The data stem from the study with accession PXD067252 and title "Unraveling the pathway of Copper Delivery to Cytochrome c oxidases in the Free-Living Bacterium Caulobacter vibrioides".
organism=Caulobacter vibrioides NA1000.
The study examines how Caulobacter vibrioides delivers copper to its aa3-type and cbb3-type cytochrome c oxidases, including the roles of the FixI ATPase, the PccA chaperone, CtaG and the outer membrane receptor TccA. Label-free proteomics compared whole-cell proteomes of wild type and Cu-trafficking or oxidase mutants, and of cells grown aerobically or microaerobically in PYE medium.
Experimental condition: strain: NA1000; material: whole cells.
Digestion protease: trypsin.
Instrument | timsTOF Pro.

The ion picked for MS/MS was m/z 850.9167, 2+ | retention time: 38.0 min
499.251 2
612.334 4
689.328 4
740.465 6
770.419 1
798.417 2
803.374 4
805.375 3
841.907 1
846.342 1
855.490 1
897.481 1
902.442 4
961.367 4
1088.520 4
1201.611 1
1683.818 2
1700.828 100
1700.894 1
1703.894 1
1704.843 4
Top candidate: AREEGMGDDPLEILR (prob. 60%)
Precursor neutral mass: 1699.819 Da
Interpreted peaks:
* 740.465 = y6
* 841.907 = prec-H2O++
* 846.342 = b8
* 855.490 = y7
* 961.367 = b9
* 1700.828 = prec
Probable co-eluting peptide: LAGEQLWVNPDC(cam)GLK [z=2] - b5 499.251, b6 612.334, y6 689.328, b7 798.417, y7 803.374, b8 897.481, y8 902.442, y9 1088.520, y10 1201.611